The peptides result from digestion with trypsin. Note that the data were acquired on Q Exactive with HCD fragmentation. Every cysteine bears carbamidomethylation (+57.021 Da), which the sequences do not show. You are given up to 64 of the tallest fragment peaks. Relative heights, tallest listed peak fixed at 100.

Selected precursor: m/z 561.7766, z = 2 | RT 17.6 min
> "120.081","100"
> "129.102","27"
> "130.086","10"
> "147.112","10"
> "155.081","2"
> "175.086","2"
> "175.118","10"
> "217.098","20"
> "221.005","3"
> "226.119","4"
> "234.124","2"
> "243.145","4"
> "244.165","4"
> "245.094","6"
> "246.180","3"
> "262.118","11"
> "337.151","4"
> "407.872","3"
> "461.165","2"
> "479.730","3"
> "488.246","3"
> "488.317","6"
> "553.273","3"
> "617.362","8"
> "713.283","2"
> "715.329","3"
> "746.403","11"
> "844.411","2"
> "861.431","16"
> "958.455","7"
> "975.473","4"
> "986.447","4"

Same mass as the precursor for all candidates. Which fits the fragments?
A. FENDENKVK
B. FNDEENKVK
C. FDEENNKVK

FNDEENKVK, labeled B. Ion matches (b and y): 6 for A, 8 for B and 5 for C.

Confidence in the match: 0.99
Fragment assignments:
120.081  imm F
129.102  y_1-H2O
130.086  y_1-NH3
147.112  y_1
234.124  a_2
243.145  int. NK
245.094  b_2-NH3
246.180  y_2
262.118  b_2
479.730  y_8-NH3(2+)
488.317  y_4
617.362  y_5
746.403  y_6
844.411  y_7-NH3
861.431  y_7
958.455  y_8-NH3
975.473  y_8